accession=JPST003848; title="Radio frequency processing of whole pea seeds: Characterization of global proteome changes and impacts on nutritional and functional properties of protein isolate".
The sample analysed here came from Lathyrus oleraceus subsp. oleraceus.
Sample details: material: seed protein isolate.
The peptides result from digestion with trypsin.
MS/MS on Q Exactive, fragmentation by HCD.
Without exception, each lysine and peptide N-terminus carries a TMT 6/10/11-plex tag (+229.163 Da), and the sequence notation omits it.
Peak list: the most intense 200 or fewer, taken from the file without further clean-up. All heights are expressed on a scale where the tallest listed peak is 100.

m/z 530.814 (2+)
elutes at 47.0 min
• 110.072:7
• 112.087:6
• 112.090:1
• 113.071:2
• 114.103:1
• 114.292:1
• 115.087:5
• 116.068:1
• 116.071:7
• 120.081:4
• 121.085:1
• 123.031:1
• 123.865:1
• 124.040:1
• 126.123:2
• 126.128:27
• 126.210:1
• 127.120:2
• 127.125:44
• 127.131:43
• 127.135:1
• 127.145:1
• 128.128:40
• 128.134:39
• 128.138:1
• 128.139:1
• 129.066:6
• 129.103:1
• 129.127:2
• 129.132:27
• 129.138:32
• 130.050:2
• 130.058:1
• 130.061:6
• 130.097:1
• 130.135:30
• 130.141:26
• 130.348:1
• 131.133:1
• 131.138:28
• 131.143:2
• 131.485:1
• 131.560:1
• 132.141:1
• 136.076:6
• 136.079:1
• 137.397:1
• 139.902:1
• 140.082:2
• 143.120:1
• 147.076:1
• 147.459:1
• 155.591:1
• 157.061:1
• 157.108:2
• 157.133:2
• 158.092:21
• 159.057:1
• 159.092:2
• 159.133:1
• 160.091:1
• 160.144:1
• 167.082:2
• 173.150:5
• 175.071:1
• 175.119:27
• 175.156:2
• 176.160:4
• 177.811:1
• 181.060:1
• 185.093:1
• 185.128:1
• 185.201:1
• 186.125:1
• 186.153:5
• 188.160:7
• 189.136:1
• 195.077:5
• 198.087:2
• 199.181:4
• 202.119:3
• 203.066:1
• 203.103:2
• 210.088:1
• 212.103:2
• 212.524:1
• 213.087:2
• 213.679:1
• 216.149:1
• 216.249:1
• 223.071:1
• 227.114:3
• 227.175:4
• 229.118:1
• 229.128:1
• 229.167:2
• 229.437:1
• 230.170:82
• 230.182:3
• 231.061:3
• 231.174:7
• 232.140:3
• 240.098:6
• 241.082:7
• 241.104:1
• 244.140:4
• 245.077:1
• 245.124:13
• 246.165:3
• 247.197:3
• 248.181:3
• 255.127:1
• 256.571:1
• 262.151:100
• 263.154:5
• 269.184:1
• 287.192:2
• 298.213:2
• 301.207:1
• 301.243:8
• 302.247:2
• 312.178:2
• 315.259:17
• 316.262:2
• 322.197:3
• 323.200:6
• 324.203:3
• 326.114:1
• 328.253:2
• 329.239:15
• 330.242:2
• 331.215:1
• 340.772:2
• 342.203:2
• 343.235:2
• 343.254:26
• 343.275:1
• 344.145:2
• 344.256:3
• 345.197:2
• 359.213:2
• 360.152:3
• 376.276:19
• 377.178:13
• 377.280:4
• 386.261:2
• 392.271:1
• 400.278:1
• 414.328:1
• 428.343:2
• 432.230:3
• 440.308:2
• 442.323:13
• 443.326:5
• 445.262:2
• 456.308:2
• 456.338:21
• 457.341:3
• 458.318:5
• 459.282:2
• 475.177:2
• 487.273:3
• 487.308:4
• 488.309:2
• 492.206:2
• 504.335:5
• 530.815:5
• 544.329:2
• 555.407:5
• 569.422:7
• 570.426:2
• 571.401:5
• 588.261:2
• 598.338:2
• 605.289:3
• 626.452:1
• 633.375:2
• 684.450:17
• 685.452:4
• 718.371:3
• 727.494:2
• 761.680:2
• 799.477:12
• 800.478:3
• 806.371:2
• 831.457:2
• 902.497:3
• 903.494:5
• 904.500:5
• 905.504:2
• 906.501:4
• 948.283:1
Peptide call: LLLDDSR
Confidence: 99%
Molecular formula: C43[13C]4H82N11[15N]O15
Calculated monoisotopic mass: 1059.6127 Da
Bonds covered: 6 of 6
From protein: Alpha-mannosidase (KIW84_033128, A0A9D4XW30)
Location: 807-813
Species: Pisum sativum
Identified fragments:
| m/z | ion |
|---|---|
| 175.12 | y1 |
| 262.15 | y2 |
| 377.18 | y3 |
| 492.21 | y4 |
| 605.29 | y5 |
| 718.37 | y6 |
| 343.25 | b1 |
| 456.34 | b2 |
| 569.42 | b3 |
| 684.45 | b4 |
| 799.48 | b5 |
| 157.11 | y1-H2O |
| 158.09 | y1-NH3 |
| 244.14 | y2-H2O |
| 245.12 | y2-NH3 |
| 360.15 | y3-NH3 |
| 475.18 | y4-NH3 |
| 588.26 | y5-NH3 |
| 315.26 | a1 |
| 428.34 | a2 |
| 530.82 | p++ |
| 175.07 | int(DS-CO) |
| 199.18 | int(LL-CO) |
| 203.07 | int(DS) |
| 227.18 | int(LL) |
| 229.12 | int(LD) |
| 231.06 | int(DD) |
| 342.20 | int(LLD) |
| 344.15 | int(LDD) |
| 112.09 | imm. R-NH3 |
| 230.17 | cleaved tag |
| 126.12 | reporter |
| 126.13 | reporter |
| 127.12 | reporter |
| 127.13 | reporter |
| 127.13 | reporter |
| 127.14 | reporter |
| 128.13 | reporter |
| 128.13 | reporter |
| 128.14 | reporter |
| 128.14 | reporter |
| 129.13 | reporter |
| 129.13 | reporter |
| 129.14 | reporter |
| 130.14 | reporter |
| 130.14 | reporter |
| 131.13 | reporter |
| 131.14 | reporter |
| 131.14 | reporter |
| 231.17 | cleaved tag isotope |
| 263.15 | y2 isotope |
| 316.26 | a1 isotope |
| 344.26 | b1 isotope |
| 457.34 | b2 isotope |
| 570.43 | b3 isotope |
| 685.45 | b4 isotope |
| 800.48 | b5 isotope |